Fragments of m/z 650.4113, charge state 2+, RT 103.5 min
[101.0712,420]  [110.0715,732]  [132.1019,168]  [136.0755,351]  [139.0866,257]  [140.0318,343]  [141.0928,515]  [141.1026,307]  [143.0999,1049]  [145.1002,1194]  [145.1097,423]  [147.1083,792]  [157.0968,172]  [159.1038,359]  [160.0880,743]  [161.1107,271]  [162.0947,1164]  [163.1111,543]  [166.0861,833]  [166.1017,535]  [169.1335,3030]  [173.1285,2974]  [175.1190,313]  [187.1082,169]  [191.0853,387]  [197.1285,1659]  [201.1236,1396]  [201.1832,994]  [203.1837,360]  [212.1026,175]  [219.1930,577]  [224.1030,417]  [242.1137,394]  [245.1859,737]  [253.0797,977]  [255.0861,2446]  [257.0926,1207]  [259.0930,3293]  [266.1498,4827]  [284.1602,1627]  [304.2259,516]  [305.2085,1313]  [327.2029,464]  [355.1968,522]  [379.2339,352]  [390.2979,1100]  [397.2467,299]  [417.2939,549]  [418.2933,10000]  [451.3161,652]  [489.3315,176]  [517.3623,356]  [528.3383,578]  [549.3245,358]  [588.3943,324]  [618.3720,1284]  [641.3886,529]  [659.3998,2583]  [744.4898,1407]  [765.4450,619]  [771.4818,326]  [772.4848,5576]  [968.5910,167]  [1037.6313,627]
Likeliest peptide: [iTRAQ8plex]-LPSGLPVSLL
Posterior probability: 99%
Elemental formula: C54[13C]7H106N13[15N]O16; Matched intensity: 45%; Protein's organism: Homo sapiens; Precursor neutral mass: 1298.808 Da; Stretches of unproven order: P2-G4, P6-V7
Fragment ions:
| m/z | ion |
|---|---|
| 418.2933 | b1 |
| 772.4848 | b5 |
| 266.1498 | internal-PVS-18 |
| 659.3998 | b4 |
| 284.1602 | internal-PVS |
| 744.4898 | a5 |
| 390.2979 | a1 |
| 245.1859 | y2 |
| 1037.6313 | b8-18 |
| 528.3383 | y5 |
| 641.3886 | b4-18 |
| 355.1968 | internal-PSGL |
| 224.1030 | internal-PSG-18 |
| 242.1137 | internal-PSG |
| 397.2467 | internal-LPVS |
| 132.1019 | y1 |
| 968.5910 | b7 |

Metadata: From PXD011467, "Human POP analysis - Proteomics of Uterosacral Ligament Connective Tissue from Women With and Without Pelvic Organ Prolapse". The sample comes from Homo sapiens. Experimental condition: material: uterosacral ligament connective tissue. Proteins were digested with trypsin. The instrument used was Q Exactive.